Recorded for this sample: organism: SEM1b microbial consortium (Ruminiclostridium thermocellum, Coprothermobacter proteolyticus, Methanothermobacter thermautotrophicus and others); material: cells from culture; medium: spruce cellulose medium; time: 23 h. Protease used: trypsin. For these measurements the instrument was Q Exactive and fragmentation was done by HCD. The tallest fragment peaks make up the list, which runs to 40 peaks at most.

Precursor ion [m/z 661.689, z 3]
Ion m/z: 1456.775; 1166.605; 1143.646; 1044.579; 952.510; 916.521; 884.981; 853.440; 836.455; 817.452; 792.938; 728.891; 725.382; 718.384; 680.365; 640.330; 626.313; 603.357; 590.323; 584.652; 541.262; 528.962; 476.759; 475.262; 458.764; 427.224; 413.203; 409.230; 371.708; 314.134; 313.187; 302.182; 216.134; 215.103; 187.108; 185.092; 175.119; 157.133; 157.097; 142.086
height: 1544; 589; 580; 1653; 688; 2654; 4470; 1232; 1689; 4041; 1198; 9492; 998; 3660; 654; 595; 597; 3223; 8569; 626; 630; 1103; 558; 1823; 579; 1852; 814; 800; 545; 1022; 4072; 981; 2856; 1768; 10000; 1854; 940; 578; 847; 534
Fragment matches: 157.097 internal-PS-CO; 175.119 y1; 185.092 internal-PS; 187.108 a2; 215.103 b2; 216.134 internal-SK; 302.182 y5^2; 313.187 internal-PSK; 314.134 internal-PSE; 409.230 y7^2; 413.203 internal-PSEV; 458.764 y8^2; 475.262 y4; 541.262 internal-PSEVQ; 590.323 y16^3; 603.357 y5; 626.313 internal-PSKPSE; 640.330 internal-PSEVQV; 680.365 y12^2; 718.384 y6; 728.891 y13^2; 792.938 y14^2; 817.452 y7; 836.455 y15^2; 884.981 y16^2; 916.521 y8; 1044.579 y9; 1143.646 y10; 1166.605 b11; 1456.775 y13
Peptide: DVPSKPSEVQVVDKSNVR
Est. probability: 99%
Modified residues: none | Formula: C84H143N25O30 | Explained intensity: 89% | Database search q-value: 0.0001 | Source protein: Periplasmic sugar-binding protein (rbsB, B5Y8T2) | Species: Coprothermobacter proteolyticus | Measured neutral mass: 1982.045 Da | Order not shown by the fragments: D1-V2, S7-E8, S15-V17